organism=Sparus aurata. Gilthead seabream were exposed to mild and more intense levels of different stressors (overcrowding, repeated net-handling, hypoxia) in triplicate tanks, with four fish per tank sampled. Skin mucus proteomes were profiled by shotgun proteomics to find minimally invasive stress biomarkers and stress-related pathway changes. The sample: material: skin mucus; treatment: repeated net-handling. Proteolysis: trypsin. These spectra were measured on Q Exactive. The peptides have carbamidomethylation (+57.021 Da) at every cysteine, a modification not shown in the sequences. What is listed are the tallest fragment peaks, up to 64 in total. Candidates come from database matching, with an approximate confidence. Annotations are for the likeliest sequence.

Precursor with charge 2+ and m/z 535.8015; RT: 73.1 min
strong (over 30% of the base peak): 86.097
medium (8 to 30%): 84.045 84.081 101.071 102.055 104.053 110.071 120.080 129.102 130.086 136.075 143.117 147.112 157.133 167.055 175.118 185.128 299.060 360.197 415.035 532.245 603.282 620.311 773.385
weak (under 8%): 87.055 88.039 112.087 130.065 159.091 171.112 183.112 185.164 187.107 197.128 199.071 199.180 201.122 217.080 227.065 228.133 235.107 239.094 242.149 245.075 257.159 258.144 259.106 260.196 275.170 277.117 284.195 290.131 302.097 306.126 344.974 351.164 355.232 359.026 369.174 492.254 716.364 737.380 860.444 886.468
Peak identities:
mz,ion
86.097,L/I immonium
603.282,y7
185.128,b2
773.385,y9
157.133,a2
175.118,y1
532.245,y6
360.197,y4
242.149,internal GLA
886.468,y10
88.039,D immonium
716.364,y8
112.087,R-17 immonium
355.232,b4
284.195,internal LLG
Putative IDs:
- ALLGLAGDGAGR: confident, 99%
Modified residues: none; Formula: C45H79N15O15; Calculated monoisotopic mass: 1069.5880 Da; Matched intensity: 40%; Species: Sparus aurata; Precursor neutral mass: 1069.588 Da; Stretches of unproven order: A1-L2, G7-D8, G9-G11